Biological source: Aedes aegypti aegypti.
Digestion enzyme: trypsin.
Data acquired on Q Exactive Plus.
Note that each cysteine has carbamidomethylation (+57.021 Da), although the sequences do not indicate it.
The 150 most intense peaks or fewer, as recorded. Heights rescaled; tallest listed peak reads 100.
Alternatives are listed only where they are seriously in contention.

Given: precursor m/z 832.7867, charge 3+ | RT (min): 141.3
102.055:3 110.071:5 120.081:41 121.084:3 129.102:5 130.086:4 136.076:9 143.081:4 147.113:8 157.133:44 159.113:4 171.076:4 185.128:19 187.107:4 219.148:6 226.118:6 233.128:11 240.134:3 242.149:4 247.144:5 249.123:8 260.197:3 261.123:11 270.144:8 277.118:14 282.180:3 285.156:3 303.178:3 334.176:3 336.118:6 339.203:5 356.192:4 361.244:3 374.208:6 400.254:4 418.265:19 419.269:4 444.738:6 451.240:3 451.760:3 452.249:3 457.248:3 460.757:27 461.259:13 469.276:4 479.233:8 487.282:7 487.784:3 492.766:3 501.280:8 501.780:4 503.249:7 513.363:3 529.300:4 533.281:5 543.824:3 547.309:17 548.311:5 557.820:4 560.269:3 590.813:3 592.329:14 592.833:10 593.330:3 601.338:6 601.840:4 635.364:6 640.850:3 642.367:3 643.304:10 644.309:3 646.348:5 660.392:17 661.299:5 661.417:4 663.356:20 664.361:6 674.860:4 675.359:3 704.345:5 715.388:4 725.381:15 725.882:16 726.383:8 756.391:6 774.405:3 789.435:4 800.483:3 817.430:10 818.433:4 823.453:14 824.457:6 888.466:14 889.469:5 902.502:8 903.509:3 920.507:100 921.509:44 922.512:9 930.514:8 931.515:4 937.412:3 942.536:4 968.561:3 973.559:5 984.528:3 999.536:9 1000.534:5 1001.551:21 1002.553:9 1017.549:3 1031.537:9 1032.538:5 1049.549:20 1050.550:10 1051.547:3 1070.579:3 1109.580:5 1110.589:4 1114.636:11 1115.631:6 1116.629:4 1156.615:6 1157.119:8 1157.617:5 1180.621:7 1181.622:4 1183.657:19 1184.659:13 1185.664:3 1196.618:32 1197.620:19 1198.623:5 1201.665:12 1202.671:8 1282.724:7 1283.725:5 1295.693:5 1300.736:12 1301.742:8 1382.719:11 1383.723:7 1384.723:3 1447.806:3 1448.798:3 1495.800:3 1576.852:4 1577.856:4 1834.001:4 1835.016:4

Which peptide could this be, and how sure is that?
{"ALGNLGHPQILSVFEPYLEGTIK": "99%"}

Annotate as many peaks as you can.
147.113 y1, 260.197 y2, 361.244 y3, 418.265 y4, 547.309 y5, 660.392 y6, 823.453 y7, 920.507 y8, 460.757 y8^2+, 1049.549 y9, 1196.618 y10, 1295.693 y11, 1382.719 y12, 1495.800 y13, 1834.001 y16, 1156.615 y21^2+, 185.128 b2, 242.149 b3, 356.192 b4, 469.276 b5, 663.356 b7, 888.466 b9, 444.738 b9^2+, 1001.551 b10, 501.280 b10^2+, 1114.636 b11, 557.820 b11^2+, 1201.665 b12, 601.338 b12^2+, 1300.736 b13, 1447.806 b14, 1576.852 b15, 129.102 y1-H2O, 130.086 y1-NH3, 400.254 y4-H2O, 529.300 y5-H2O, 902.502 y8-H2O, 1031.537 y9-H2O, 452.249 b5-NH3, 984.528 b10-NH3, 492.766 b10-NH3^2+, 1183.657 b12-H2O, 592.329 b12-H2O^2+, 1282.724 b13-H2O, 157.133 a2, 635.364 a7, 973.559 a10, 159.113 internal SV-CO, 187.107 internal SV, 219.148 internal VF-CO, 226.118 internal PQ, 233.128 internal PY-CO, 247.144 internal VF, 249.123 internal FE-CO, 261.123 internal PY, 277.118 internal FE, 285.156 internal LGN, 334.176 internal SVF, 339.203 internal PQI, 374.208 internal PYL, 503.249 internal EPYL, 560.269 internal PYLEG, 102.055 imm E, 110.071 imm H, 120.081 imm F, 136.076 imm Y, 121.084 imm F isotope, 419.269 y4 isotope, 461.259 y8^2+ isotope, 501.780 b10^2+ isotope, 548.311 y5 isotope, 592.833 b12-H2O^2+ isotope, 593.330 b12-H2O^2+ 2nd isotope, 601.840 b12^2+ isotope, 664.361 b7 isotope, 824.457 y7 isotope, 889.469 b9 isotope, 903.509 y8-H2O isotope, 921.509 y8 isotope, 922.512 y8 2nd isotope, 1002.553 b10 isotope, 1032.538 y9-H2O isotope, 1050.550 y9 isotope, 1051.547 y9 2nd isotope, 1115.631 b11 isotope, 1116.629 b11 2nd isotope, 1157.119 y21^2+ isotope, 1157.617 y21^2+ 2nd isotope, 1184.659 b12-H2O isotope, 1185.664 b12-H2O 2nd isotope, 1197.620 y10 isotope, 1198.623 y10 2nd isotope, 1202.671 b12 isotope, 1283.725 b13-H2O isotope, 1301.742 b13 isotope, 1383.723 y12 isotope, 1384.723 y12 2nd isotope, 1448.798 b14 isotope, 1577.856 b15 isotope, 1835.016 y16 isotope

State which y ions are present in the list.
y1, y2, y3, y4, y5, y6, y7, y8, y9, y10, y11, y12, y13, y16 and y21.